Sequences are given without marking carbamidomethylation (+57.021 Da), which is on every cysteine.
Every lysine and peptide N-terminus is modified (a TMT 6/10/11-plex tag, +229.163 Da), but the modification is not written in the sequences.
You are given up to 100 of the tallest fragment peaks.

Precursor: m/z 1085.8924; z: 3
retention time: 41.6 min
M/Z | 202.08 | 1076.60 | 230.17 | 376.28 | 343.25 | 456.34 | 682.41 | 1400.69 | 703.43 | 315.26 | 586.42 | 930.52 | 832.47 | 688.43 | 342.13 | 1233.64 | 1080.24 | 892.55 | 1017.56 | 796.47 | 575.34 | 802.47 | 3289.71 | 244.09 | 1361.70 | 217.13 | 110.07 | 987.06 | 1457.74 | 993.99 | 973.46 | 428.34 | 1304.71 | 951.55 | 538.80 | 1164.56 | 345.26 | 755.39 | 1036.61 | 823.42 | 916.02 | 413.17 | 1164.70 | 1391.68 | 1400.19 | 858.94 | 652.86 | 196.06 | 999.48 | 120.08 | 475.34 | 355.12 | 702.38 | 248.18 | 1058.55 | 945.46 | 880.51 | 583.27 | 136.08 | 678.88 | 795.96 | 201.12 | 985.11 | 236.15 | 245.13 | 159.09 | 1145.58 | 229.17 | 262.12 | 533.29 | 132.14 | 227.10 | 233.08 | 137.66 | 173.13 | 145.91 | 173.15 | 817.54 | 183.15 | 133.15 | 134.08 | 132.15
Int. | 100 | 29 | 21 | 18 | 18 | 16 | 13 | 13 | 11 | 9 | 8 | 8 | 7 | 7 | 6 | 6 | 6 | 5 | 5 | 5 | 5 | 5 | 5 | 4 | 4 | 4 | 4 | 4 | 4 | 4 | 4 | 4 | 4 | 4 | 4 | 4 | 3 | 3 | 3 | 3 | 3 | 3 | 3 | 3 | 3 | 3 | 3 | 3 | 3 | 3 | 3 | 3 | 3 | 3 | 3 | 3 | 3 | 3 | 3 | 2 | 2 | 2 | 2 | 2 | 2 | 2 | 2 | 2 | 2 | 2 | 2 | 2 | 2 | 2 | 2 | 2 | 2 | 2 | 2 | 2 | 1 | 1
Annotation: 376.28 y1, 475.34 y2, 703.43 y5, 832.47 y6, 1076.60 y8, 538.80 y8^2+, 343.25 b1, 575.34 b3, 688.43 b4, 802.47 b5, 930.52 b6, 1017.56 b7, 1233.64 b9, 1361.70 b10, 315.26 a1, 244.09 int(EGG), 120.08 imm F, 230.17 tag ion
Leading candidate: LTMINQSTDQFSLEQDVPFEGGNVK (0.99)
Formula: C137[13C]8H229N33[15N]2O47S | Protein match: Uncharacterized protein (EU348_16825, A0A411DQW5) | Protein positions: 128-152 | Cleavage: one end was not made by the enzyme | Residues the ladder does not order: T2-M3, T8-D9, F11-V17, P18-F19, G21-N23

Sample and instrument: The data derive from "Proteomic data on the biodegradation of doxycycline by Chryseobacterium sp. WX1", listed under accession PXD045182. The sample is from Chryseobacterium sp. P567. Cleaved with trypsin. The peptide ions were fragmented by HCD; the mass spectrometer was Orbitrap Exploris 480.